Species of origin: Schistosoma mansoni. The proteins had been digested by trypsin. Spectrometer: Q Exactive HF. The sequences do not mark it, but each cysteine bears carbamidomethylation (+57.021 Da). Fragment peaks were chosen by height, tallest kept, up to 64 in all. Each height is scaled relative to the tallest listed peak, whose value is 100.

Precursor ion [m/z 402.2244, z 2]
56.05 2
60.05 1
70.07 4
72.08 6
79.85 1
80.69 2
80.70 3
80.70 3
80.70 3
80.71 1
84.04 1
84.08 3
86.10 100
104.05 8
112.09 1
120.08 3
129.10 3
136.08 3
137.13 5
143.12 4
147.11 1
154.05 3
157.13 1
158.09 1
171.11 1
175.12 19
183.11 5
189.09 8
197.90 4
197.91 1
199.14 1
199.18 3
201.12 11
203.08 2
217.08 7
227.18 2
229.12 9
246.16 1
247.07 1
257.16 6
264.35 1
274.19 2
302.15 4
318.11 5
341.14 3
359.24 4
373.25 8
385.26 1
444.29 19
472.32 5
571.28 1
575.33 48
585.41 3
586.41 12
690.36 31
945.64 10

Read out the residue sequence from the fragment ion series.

The precursor has m/z 402.2244 and charge 2+, which gives a neutral mass of 802.434 Da.

The y series goes from the C-terminus, and its starting value is water plus a proton (19.018):
y1 175.12: +156.10 = R
y2 274.19: +99.07 = V
y3 373.25: +99.06 = V
y4 444.29: +71.04 = A
y5 575.33: +131.04 = M
y6 690.36: +115.03 = D
Gap from the last y ion to MH+: 113.08 = L/I

The peptide comes out as IDMAVVR, calculated mass 802.437 Da. Telling L from I takes more than these masses.

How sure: very strong, 99%
Explained peaks:
  175.12 y1+
  274.19 y2+
  373.25 y3+
  444.29 y4+
  575.33 y5+
  690.36 y6+
  229.12 b2+
  158.09 y1-NH3+
  257.16 y2-NH3+
  201.12 a2+
  143.12 internal AV-CO
  171.11 internal AV
  199.14 internal VV
  203.08 internal MA
  247.07 internal DM
  302.15 internal MAV
  318.11 internal DMA
  72.08 Imm-V
  86.10 Imm-L/I
  104.05 Imm-M
  112.09 Imm-R-NH3